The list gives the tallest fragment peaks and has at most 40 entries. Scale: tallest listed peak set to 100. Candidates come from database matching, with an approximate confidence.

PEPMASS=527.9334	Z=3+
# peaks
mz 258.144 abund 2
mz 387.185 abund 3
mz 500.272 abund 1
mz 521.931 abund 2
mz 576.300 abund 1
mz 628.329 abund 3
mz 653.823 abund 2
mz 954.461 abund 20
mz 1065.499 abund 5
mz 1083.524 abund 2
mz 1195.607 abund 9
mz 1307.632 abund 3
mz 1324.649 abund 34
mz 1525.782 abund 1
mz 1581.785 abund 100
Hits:
#1 GK[Lactyl]ELQPGSHVQSDK | 40%
Peak labels:
258.144 b(2)
387.185 b(3)
500.272 b(4)
521.931 parent-H2O(3+)
576.300 y(5)
628.329 b(5)
653.823 y(12)-H2O(2+)
954.461 y(9)
1065.499 y(10)-NH3
1195.607 y(11)
1307.632 y(12)-NH3
1324.649 y(12)
1581.785 parent

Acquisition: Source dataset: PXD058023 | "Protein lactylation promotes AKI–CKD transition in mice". Taxon: Mus musculus. Experimental condition: material: kidney. The protein sample was treated with trypsin for digestion. Acquired on timsTOF Pro. Fragment m/z values are singly charged equivalents where a charge could be assigned, and as recorded otherwise.